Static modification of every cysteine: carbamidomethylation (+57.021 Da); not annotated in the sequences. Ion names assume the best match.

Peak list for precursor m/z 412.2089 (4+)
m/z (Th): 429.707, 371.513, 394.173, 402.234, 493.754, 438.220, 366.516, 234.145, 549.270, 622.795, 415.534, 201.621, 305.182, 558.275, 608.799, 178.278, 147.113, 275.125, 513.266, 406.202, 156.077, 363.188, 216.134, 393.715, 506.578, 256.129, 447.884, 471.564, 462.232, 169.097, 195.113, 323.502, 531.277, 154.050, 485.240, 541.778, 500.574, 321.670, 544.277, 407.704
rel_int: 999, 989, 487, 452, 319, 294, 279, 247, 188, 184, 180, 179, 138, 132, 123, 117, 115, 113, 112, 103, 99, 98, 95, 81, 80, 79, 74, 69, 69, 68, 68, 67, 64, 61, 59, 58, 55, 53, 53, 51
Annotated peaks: 147.113 (y1 +K) | 234.145 (y2 +S) | 305.182 (y3 +A) | 402.234 (y4 +P) | 201.621 (y4++) | 531.277 (y5 +E) | 321.670 (b5++) | 429.707 (b7++ +TD) | 493.754 (b8++ +K) | 558.275 (b9++ +E) | 622.795 (b10++ +E) | 415.534 (b10+++) | 447.884 (b11+++ +P) | 471.564 (b12+++ +A) | 500.574 (b13+++ +S) | 216.134 (y2-H2O) | 513.266 (y5-H2O) | 363.188 (b6-H2O++) | 485.240 (b8-NH3++) | 549.270 (b9-H2O++) | 407.704 (parent-H2O++++) | 169.097 (int PA) | 256.129 (int PAS)
What it could be:
1. RAREETDKEEPASK | near certain
Mass error: -0.1 ppm
Species: Homo sapiens
Observed mass: 1644.806 Da
Order not fixed by the main ion series: R1-E5, T6-D7

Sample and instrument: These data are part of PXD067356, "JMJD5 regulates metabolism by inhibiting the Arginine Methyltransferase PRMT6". Species listed for the study: Homo sapiens and Mus musculus. Conditions of this sample: genotype: JMJD5 catalytically dead mutant. Proteolysis: trypsin. Instrument: Orbitrap Fusion Lumos, HCD.